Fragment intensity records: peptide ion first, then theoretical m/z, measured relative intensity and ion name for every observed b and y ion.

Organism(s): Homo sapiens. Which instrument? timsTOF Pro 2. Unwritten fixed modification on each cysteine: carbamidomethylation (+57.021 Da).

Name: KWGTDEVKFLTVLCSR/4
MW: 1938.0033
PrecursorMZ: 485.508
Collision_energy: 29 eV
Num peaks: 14
422.182 98 y3
473.251 61 b4
535.266 98 y4
546.280 43 b9^2
588.278 40 b5
602.822 79 b10^2
634.334 48 y5
653.346 100 b11^2
717.320 61 b6
735.382 30 y6
816.389 54 b7
944.484 23 b8
1091.552 34 b9
1204.636 40 b10

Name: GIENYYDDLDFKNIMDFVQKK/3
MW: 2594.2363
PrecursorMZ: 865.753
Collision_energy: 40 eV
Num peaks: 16
561.802 56 y9^2
577.262 40 b5
649.403 27 y5
764.430 37 y6
870.953 48 y14^2
895.471 7 y7
928.467 53 y15^2
973.927 78 b16^2
1008.555 40 y8
1009.998 100 y16^2
1047.462 74 b17^2
1122.598 37 y9
1148.551 19 y18^2
1161.025 24 b19^2
1213.073 39 y19^2
1250.693 49 y10

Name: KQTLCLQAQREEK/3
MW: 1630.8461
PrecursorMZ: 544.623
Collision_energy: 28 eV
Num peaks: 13
380.701 51 y6^2
444.730 74 y7^2
501.272 57 y8^2
631.323 53 b5
678.856 69 b11^2
688.354 100 y11^2
689.358 57 y5
743.378 7 b12^2
744.407 41 b6
752.383 78 y12^2
760.395 78 y6
888.453 15 y7
1001.537 41 y8

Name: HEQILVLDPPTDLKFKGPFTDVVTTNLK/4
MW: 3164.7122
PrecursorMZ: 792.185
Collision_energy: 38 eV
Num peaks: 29
267.109 60 b2
311.171 70 b5^2
360.706 70 b6^2
395.167 91 b3
417.248 65 b7^2
475.287 36 y4
508.251 52 b4
576.335 46 y5
617.838 72 y11^2
621.336 61 b5
622.338 30 b11^2
675.404 35 y6
720.404 48 b6
774.472 44 y7
833.488 45 b7
847.977 42 y15^2
889.499 39 y8
904.519 40 y16^2
948.515 48 b8
966.533 40 b17^2
990.547 62 y9
1012.557 100 y18^2
1061.083 31 y19^2
1088.594 32 b19^2
1109.609 70 y20^2
1137.615 17 y10
1167.123 73 y21^2
1291.689 32 y12
1471.779 19 b13

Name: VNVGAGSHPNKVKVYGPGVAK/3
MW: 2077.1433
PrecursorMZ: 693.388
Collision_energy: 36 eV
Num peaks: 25
214.119 48 b2
313.187 22 b3
441.246 54 b5
459.774 41 y9^2
498.267 60 b6
509.308 42 y10^2
528.314 42 y6
531.278 69 b11^2
644.860 42 b13^2
678.904 62 y13^2
691.377 74 y7
694.394 54 b14^2
747.433 73 y14^2
790.446 40 y8
790.949 32 y15^2
819.460 41 y16^2
854.978 100 y17^2
883.489 82 y18^2
918.541 31 y9
933.023 37 y19^2
966.526 24 b20^2
990.045 35 y20^2
1017.609 46 y10
1160.617 26 b12
1356.800 28 y13

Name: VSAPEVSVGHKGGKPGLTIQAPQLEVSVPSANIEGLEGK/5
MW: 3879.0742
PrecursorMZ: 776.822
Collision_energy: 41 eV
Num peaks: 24
333.177 53 y3
355.198 53 b4
446.261 45 y4
482.248 40 b10^2
503.282 49 y5
509.264 72 y10^2
557.791 19 y11^2
583.309 43 b6
607.325 37 y12^2
632.325 6 y6
670.341 23 b7
745.409 72 y7
859.452 39 y8
908.010 6 b19^2
930.489 26 y9
972.039 53 b20^2
1007.558 96 b21^2
1017.521 33 y10
1114.574 100 y11
1120.113 77 b23^2
1148.606 42 b12
1213.642 26 y12
1241.177 36 b25^2
1300.674 17 y13

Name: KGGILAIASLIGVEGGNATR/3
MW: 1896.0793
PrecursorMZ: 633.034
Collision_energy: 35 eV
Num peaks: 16
356.229 26 b4
518.268 25 y5
540.350 32 b6
575.290 38 y6
653.434 25 b7
661.906 42 b14^2
704.332 88 y7
724.472 31 b8
803.401 36 y8
811.504 5 b9
860.422 100 y9
924.588 30 b10
973.506 60 y10
1037.672 33 b11
1094.693 4 b12
1193.762 17 b13

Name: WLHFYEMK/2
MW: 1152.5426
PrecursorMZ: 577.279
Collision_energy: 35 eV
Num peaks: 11
278.153 100 y2
300.171 34 b2
437.230 42 b3
570.259 99 y4
584.298 40 b4
717.328 26 y5
747.361 44 b5
854.387 57 y6
876.404 51 b6
967.471 14 y7
1007.444 14 b7